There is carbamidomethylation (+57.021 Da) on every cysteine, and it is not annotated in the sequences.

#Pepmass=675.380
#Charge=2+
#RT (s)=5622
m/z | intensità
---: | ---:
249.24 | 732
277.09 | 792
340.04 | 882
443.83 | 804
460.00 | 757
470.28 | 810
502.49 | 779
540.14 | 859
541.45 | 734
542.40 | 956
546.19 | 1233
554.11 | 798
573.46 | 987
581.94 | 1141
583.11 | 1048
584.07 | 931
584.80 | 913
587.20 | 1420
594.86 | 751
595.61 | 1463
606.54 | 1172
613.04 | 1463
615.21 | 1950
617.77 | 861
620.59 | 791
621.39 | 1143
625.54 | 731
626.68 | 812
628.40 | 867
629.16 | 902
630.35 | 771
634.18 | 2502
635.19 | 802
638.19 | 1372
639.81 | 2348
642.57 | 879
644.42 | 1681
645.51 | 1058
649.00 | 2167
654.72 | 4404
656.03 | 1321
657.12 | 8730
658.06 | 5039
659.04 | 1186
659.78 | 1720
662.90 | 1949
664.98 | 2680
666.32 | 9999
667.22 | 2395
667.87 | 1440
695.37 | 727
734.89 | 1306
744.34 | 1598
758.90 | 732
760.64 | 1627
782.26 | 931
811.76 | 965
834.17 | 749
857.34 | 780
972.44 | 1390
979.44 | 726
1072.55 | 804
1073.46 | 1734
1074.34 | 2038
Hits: {"YLTDLEILLEK": "50%", "YITDLEILLEK": "50%"}
Precursor neutral mass: 1348.745 Da
Marked peaks (best match): 277.09 b2, 615.21 y5, 666.32 precursor-H2O^2, 744.34 y6, 857.34 y7, 972.44 y8, 1073.46 y9, 1074.34 b9

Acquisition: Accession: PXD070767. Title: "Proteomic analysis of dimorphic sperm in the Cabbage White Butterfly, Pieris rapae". In terms of species, the sample is from Pieris rapae rapae. Recorded for this sample: health: wild-caught adult male. The proteins were cleaved with trypsin. The peptide ions were fragmented by CID; the mass spectrometer was Orbitrap Fusion Lumos. Fragment m/z values are accurate only to about 0.5.